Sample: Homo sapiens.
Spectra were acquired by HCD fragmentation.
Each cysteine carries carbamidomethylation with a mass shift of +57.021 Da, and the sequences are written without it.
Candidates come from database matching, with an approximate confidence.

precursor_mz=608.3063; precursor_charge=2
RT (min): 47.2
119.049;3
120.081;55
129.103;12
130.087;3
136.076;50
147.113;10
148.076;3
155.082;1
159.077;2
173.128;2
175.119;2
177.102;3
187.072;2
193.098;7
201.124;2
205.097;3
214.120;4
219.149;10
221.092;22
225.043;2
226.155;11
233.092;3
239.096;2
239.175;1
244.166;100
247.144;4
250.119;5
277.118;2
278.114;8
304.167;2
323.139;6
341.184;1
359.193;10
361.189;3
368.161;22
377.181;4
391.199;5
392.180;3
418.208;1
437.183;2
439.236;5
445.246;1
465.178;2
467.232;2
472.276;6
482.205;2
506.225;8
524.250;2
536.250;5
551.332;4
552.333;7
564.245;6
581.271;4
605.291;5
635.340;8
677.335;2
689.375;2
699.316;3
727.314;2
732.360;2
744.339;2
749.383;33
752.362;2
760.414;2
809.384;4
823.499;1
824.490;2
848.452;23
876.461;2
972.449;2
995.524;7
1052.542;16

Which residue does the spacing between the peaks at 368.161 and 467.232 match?
The distance between the peaks is 99.071, which fits the residue mass of valine (V), 99.068.

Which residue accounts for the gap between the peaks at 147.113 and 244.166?
Gap of 97.053 observed, consistent with residue mass 97.053 for proline (P).

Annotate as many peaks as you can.
244.166 y2, 120.081 immonium F, 136.076 immonium Y, 749.383 y6, 848.452 y7, 368.161 b3, 221.092 b2, 1052.542 y9, 129.103 y1-H2O, 226.155 y2-H2O, 359.193 y3, 219.149 int(FV-CO), 147.113 y1, 278.114 int(NY), 635.340 y5, 506.225 int(NYID), 995.524 y8, 193.098 a2, 472.276 y4, 564.245 b5-NH3, 439.236 a4, 250.119 int(NY-CO), 391.199 int(NYI), 581.271 b5, 214.120 int(VN), 377.181 int(VNY), 247.144 int(FV), 130.087 y1-NH3, 205.097 int(GF), 177.102 int(GF-CO), 392.180 int(YID), 361.189 int(FVN), 727.314 b6-NH3, 744.339 b6, 732.360 y6-NH3, 524.250 int(FVNY), 467.232 b4, 304.167 int(GFV), 972.449 b8, 341.184 y3-H2O, 418.208 int(GFVN)

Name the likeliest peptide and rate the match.
YGFVNYIDPK
Match confidence: 0.99